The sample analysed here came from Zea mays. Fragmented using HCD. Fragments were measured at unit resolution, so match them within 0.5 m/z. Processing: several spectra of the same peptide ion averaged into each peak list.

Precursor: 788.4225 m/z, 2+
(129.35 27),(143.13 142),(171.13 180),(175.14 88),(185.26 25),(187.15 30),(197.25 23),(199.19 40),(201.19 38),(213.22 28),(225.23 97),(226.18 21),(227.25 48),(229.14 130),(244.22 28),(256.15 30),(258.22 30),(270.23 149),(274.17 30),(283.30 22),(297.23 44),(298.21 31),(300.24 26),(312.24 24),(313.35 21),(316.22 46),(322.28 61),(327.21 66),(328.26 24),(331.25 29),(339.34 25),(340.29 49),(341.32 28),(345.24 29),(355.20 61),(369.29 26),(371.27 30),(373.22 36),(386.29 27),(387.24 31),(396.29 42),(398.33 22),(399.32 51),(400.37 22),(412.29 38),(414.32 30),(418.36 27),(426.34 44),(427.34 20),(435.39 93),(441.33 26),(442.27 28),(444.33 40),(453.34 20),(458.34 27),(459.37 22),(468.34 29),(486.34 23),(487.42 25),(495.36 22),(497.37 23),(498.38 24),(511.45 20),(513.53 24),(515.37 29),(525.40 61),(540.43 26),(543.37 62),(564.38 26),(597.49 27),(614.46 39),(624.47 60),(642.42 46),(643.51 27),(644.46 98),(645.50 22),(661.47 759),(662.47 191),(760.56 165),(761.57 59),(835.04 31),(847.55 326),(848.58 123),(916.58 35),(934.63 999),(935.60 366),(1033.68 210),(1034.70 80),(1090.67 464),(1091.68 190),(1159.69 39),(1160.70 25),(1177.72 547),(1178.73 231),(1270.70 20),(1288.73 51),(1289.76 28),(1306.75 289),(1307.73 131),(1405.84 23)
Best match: GLVESGVSSVPELFR
ID confidence: secure, 99%
PTMs: none | Calculated monoisotopic mass: 1574.8304 Da | Explained intensity: 77%
Labelled peaks: a2 (143.13) | b2 (171.13) | y1 (175.14) | b3 (270.23) | y2 (322.28) | a4 (371.27) | b4 (399.32) | y3-NH3 (418.36) | y3 (435.39) | a5 (458.34) | b5-H2O (468.34) | b5 (486.34) | a6 (515.37) | b6-H2O (525.40) | b6 (543.37) | y4 (564.38) | a7 (614.46) | b7-H2O (624.47) | b7 (642.42) | y5-NH3 (644.46) | y5-NH3 13C (645.50) | y5 (661.47) | y5 13C (662.47) | y6 (760.56) | y6 13C (761.57) | y7 (847.55) | y7 13C (848.58) | y8-H2O (916.58) | y8 (934.63) | y8 13C (935.60) | y9 (1033.68) | y9 13C (1034.70) | y10 (1090.67) | y10 13C (1091.68) | y11-H2O (1159.69) | y11 (1177.72) | y11 13C (1178.73) | y12-H2O (1288.73) | y12 (1306.75) | y12 13C (1307.73) | y13 (1405.84)